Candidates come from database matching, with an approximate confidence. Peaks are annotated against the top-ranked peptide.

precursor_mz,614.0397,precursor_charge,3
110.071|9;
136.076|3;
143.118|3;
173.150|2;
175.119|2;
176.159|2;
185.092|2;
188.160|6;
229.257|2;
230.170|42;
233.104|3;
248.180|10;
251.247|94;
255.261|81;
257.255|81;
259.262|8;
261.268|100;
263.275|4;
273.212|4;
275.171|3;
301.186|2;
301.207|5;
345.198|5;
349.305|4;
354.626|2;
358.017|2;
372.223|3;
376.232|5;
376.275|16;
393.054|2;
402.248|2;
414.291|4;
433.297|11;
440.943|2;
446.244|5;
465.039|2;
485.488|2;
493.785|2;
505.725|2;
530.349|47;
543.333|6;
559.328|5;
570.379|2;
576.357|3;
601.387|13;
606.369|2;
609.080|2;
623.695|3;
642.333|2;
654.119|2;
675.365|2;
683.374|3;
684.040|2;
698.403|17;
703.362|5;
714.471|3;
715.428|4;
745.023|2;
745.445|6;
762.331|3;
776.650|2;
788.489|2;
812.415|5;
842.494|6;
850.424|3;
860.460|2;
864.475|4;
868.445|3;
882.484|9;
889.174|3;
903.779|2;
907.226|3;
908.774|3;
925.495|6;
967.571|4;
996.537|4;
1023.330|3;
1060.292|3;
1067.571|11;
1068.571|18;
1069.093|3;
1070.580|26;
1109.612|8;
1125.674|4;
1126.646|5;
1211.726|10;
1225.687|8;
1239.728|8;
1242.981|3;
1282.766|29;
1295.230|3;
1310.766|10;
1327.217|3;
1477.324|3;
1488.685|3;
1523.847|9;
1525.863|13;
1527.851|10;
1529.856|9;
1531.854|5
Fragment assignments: 376.275 (y1 +K(+229.16)), 433.297 (y2 +G), 530.349 (y3 +P), 601.387 (y4 +A), 714.471 (y5 +L), 1125.674 (y9), 345.198 (b1 +(+229.16)-D), 446.244 (b2 +T), 559.328 (b3 +I), 715.428 (b4 +R), 1126.646 (b8), 1239.728 (b9 +L), 1310.766 (b10 +A), 698.403 (b4-NH3), 882.484 (b6-NH3), 1109.612 (b8-NH3), 1211.726 (a9), 1282.766 (a10), 230.170 (tag ion)
Best candidate: (+229.16)-DTIRPSINLAPGK(+229.16)
Probability correct: 99%
Runners-up: -
PTMs: a TMT 6/10/11-plex tag on the N-terminus and a TMT 6/10/11-plex tag on K13
Formula: C76[13C]8H144N20[15N]2O23
Monoisotopic mass: 1839.0984 Da
Error: -0.6 ppm
Bond coverage: 9 of 12
Source protein: Calponin-homology (CH) domain-containing protein (MGAL_10B092334B, A0A8B6CEG0)
Residues: 278-290
Organism: Mytilus galloprovincialis
Residues whose order the peaks leave open: P5-N8

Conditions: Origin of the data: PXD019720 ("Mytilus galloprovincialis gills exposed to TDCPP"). This one is from Mytilus galloprovincialis. Sample details: run type: fraction series; material: gills; mixed conditions: control, solvent control (acetone) and TDCPP 10 µg/L at 7 and 28 days; extract: high pH reversed-phase peptide fraction; fraction: fraction 6. For digestion, trypsin was used. Which instrument? LTQ Orbitrap Elite.